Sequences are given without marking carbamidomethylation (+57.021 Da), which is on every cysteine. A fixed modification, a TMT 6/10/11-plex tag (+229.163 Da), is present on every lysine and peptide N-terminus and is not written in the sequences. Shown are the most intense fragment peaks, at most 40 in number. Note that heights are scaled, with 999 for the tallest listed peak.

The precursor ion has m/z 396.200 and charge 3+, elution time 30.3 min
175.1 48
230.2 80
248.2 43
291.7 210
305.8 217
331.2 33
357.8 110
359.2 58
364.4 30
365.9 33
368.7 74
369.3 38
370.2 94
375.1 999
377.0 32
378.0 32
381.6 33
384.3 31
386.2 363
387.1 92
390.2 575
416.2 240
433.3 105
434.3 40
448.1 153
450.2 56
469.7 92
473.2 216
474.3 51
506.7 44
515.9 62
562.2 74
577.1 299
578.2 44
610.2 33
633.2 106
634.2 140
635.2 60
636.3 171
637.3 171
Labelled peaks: 390.2 (precursor-H2O+++), 386.2 (y6++), 577.1 (y4+), 416.2 (b2+), 305.8 (b4++), 473.2 (b3+), 448.1 (y3+), 357.8 (y5++), 370.2 (b5++), 450.2 (b6++), 474.3 (b3+ 13C), 175.1 (y1+), 506.7 (b7++), 578.2 (y4+ 13C), 610.2 (b4+)
Best match: AN(+0.98)GHECIR
Match probability: 98%
Modified residues: deamidation on N2 | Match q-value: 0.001 | From protein: D-alanine--D-alanine ligase (PAPYR_10366, A0ABQ8U680) | Protein positions: 639-646 | Species: Paratrimastix pyriformis | Stretches of unproven order: A1-N2

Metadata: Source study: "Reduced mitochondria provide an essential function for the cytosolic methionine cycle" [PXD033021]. The sample material stems from Paratrimastix pyriformis. Recorded for this sample: material: cells; tmt channels: differential centrifugation subcellular fractions (LOPIT). Digestion was done with trypsin. Fragment spectra were generated by CID and measured on Orbitrap Fusion. Low-resolution MS/MS; allow 0.5 m/z on fragment masses.